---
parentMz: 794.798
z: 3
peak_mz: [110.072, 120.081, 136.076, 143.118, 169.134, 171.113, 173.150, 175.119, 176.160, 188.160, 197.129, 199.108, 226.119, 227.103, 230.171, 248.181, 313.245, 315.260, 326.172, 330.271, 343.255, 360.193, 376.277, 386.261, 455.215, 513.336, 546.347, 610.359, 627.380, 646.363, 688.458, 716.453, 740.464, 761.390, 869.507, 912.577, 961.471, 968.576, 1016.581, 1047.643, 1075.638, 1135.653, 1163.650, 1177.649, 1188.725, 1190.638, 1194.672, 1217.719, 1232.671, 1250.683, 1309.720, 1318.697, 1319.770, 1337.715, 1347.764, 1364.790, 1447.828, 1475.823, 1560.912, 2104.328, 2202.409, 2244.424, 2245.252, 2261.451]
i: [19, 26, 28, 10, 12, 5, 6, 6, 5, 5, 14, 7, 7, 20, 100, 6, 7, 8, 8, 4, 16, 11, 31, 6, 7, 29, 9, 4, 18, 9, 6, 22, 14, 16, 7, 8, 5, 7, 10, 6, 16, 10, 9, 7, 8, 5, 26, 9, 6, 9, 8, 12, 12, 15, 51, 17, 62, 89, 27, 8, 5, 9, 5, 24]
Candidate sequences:
1) GISTK[TMT6plex]PVYIPEVELNHK[TMT6plex], almost certain
Chemical formula: C104[13C]8H182N24[15N]2O30
Matched intensity: 41%
Source protein: E3 ubiquitin/ISG15 ligase TRIM25 (TRIM25, Q14258)
Residues: 316-332
Residues whose order the peaks leave open: G1-I2, S3-K5, P6-V7, P10-E11
Annotation:
110.072 imm H
136.076 imm Y
143.118 a2
171.113 b2
230.171 intact tag
326.172 int PEV
360.193 int PVY
376.277 y1
455.215 int PEVE
513.336 y2
546.347 int STK[TMT6plex]
610.359 y3-NH3
627.380 y3
688.458 a5
716.453 b5
740.464 y4
869.507 y5
912.577 b7
968.576 y6
1047.643 a8
1075.638 b8
1177.649 y8-NH3
1188.725 b9
1194.672 y8

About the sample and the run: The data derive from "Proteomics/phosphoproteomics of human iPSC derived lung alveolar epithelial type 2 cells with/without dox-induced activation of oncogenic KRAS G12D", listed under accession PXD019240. The biological source of the sample is Homo sapiens. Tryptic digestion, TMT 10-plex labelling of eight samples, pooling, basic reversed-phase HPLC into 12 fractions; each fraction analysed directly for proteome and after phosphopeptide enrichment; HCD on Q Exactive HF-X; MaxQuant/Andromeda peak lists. Experimental condition: strain: iPSC line with NKX2-1 GFP and SFTPC tdTomato reporters; material: iPSC-derived alveolar epithelial type 2 cells; genotype: doxycycline-inducible KRAS G12D in AAVS1; extract: whole proteome; tmt mix: doxycycline vs vehicle. Digestion: trypsin. Spectra from Q Exactive HF-X. These are deconvoluted peaks, so an ion of higher charge, the precursor included, can appear at its 1+ m/z.